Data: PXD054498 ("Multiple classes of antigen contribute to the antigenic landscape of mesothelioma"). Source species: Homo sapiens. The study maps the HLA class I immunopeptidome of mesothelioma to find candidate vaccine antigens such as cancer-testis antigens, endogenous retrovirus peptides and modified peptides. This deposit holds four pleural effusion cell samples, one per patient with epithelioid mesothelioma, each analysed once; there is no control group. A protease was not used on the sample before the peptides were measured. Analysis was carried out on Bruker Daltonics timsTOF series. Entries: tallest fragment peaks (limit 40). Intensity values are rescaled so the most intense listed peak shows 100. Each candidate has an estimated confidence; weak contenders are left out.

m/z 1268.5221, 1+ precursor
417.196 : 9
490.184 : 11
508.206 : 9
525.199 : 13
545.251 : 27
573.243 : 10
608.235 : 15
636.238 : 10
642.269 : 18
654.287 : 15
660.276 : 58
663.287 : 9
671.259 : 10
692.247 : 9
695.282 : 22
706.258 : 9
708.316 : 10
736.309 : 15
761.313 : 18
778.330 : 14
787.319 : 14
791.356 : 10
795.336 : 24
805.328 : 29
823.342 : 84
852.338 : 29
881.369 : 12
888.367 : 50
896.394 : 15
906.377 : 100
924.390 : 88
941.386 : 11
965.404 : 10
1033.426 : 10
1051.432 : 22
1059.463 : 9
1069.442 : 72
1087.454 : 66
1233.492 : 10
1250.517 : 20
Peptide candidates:
#1 STDLQDYTYY - 99%
PTMs: none | Formula: C57H77N11O22 | Precursor mass error: -7.6 ppm | Explained intensity: 63% | Cleavages seen: 6 of 9 | Observed mass: 1267.515 Da | Order not fixed by the main ion series: S1-L4
Assignments:
906.377,b8-H2O
924.390,b8
823.342,b7
1069.442,b9-H2O
1087.454,b9
660.276,b6
852.338,y6
805.328,b7-H2O
545.251,b5
1250.517,precursor-H2O
642.269,b6-H2O
896.394,a8
508.206,QDYT internal
417.196,b4
1059.463,a9